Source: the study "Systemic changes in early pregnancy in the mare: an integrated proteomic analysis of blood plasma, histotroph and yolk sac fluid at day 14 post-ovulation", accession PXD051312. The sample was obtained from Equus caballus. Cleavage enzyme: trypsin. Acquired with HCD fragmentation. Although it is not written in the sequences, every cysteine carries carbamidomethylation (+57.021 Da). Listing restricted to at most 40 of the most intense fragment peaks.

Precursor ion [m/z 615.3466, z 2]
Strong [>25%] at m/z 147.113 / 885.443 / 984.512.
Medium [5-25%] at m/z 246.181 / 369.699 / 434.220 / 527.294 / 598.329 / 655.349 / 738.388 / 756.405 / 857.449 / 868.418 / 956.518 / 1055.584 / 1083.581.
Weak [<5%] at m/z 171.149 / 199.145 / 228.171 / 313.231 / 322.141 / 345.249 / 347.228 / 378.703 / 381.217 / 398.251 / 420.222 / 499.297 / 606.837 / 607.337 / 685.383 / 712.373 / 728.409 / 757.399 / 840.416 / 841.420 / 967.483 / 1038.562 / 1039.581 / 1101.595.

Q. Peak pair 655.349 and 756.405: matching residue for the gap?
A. The step is 101.056; threonine (T) has residue mass 101.048 and matches it.

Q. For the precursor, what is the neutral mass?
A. 1228.679 Da, obtained as 2 × (m/z − 1.00728).

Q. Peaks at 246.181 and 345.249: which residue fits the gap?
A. Difference 99.068, in line with valine (V) (residue mass 99.068).

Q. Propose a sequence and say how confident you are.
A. RIQEAGTEVVK [99%]

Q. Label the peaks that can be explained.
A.
147.113  y1
171.149  int VV-CO
199.145  int VV
228.171  y2-H2O
246.181  y2
345.249  y3
369.699  b7-H2O(2+)
378.703  b7(2+)
398.251  b3
434.220  b8-H2O(2+)
499.297  a4
527.294  b4
598.329  b5
606.837  prec-NH3(2+)
607.337  prec-NH3(2+)+i
655.349  b6
685.383  y7-H2O
728.409  a7
738.388  b7-H2O
756.405  b7
857.449  a8
868.418  b8-NH3
885.443  b8
956.518  a9
967.483  b9-NH3
984.512  b9
1055.584  a10
1083.581  b10

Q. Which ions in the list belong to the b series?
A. b3, b4, b5, b6, b7, b8, b9 and b10.

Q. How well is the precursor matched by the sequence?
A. The computed m/z is 615.3461; the error is therefore +0.9 ppm.

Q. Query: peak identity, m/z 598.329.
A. mz=598.329; ion=b5; description=the first 5 residues (RIQEA), charge 1+

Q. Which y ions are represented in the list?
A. y1, y2 and y3.